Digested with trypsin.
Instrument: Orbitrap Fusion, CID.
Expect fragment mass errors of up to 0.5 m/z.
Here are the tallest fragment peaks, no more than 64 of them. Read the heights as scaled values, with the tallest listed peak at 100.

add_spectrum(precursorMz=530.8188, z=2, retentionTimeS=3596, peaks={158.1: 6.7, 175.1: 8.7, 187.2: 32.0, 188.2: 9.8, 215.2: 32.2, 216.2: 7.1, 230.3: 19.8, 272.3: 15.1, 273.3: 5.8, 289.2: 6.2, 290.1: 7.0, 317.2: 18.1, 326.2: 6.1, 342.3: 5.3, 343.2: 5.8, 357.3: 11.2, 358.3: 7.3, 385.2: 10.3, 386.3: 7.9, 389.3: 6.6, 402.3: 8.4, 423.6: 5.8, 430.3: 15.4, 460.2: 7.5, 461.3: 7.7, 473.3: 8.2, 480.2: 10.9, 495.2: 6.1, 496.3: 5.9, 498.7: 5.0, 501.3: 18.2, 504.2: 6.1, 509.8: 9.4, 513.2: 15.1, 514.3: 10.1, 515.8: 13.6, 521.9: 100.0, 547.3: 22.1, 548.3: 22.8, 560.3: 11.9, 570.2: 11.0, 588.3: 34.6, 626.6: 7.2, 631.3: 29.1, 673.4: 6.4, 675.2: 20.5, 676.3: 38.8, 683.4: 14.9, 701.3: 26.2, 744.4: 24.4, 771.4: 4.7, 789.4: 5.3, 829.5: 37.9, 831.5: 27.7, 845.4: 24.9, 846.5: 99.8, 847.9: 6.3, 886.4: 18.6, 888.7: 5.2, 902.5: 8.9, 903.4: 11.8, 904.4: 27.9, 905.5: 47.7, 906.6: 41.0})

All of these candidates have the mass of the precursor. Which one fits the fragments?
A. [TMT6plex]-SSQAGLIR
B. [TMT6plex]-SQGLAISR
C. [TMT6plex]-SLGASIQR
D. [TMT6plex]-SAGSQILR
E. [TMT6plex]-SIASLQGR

E fits best.

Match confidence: near certain, 99%
What each peak is: y1-17 (158.1), y1 (175.1), a1 (289.2), b1 (317.2), y3-18 (342.3), y3-17 (343.2), a2 (402.3), b2 (430.3), a3 or y4 (473.3), b3 (501.3), p-18^2 (521.9), y5 (560.3), b4-18 (570.2), b4 (588.3), y6 (631.3), a5 (673.4), b5-18 (683.4), b5 (701.3), y7 (744.4), b6 (829.5), b7 (886.4)